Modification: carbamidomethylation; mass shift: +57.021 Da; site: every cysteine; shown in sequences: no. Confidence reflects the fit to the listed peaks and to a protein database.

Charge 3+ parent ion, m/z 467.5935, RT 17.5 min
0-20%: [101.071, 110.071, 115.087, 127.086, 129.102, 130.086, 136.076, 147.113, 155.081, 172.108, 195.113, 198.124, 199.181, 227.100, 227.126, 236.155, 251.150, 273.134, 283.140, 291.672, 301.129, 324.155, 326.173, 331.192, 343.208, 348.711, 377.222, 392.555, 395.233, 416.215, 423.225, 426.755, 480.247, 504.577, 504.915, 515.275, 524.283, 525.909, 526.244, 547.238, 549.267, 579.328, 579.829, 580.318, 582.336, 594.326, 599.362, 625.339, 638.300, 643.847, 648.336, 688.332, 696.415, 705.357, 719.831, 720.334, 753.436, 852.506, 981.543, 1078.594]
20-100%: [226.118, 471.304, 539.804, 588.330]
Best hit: PQPPEVGPQPARK
Est. probability: 99%
Modifications: none; Precursor error: +1.1 ppm; Intensity explained: 78%; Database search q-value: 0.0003; Precursor neutral mass: 1399.759 Da; Peptide ends: one end was not made by the enzyme; Order not shown by the fragments: P1-Q2, P10-R12
Peak annotations:
| m/z | ion |
|---|---|
| 147.113 | y1 |
| 471.304 | y4 |
| 236.155 | y4^2 |
| 599.362 | y5 |
| 696.415 | y6 |
| 348.711 | y6^2 |
| 753.436 | y7 |
| 377.222 | y7^2 |
| 852.506 | y8 |
| 426.755 | y8^2 |
| 981.543 | y9 |
| 1078.594 | y10 |
| 539.804 | y10^2 |
| 588.330 | y11^2 |
| 392.555 | y11^3 |
| 226.118 | b2 |
| 549.267 | b5 |
| 648.336 | b6 |
| 705.357 | b7 |
| 129.102 | y1-H2O |
| 130.086 | y1-NH3 |
| 582.336 | y5-NH3 |
| 291.672 | y5-NH3^2 |
| 579.328 | y11-H2O^2 |
| 643.847 | y12-NH3^2 |
| 688.332 | b7-NH3 |
| 198.124 | a2 |
| 127.086 | int GP-CO |
| 155.081 | int GP |
| 195.113 | int PP |
| 227.100 | int PE |
| 283.140 | int GPQ |
| 324.155 | int PPE |
| 326.173 | int PEV |
| 423.225 | int PPEV |
| 480.247 | int PPEVG |
| 101.071 | imm. Q |
| 227.126 | b2+i |
| 579.829 | y11-H2O^2+i |

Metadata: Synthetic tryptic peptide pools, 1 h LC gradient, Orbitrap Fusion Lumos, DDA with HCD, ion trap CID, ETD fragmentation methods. Conditions of this sample: run type: standard; material: synthetic tryptic peptide pool. Ion dissociation was performed by HCD. These are synthetic peptides, not a digest.